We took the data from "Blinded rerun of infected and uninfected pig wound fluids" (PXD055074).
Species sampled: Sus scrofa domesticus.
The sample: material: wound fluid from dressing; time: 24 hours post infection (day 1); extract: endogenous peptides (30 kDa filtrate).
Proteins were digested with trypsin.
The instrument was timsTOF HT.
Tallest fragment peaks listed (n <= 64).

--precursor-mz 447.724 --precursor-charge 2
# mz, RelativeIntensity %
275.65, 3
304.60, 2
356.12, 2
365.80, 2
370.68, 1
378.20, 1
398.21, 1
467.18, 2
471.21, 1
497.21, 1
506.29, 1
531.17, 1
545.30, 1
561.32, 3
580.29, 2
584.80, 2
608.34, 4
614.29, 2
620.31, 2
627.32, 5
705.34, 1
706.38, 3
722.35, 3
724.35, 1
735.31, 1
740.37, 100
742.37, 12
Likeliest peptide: no confident match
Precursor neutral mass: 893.433 Da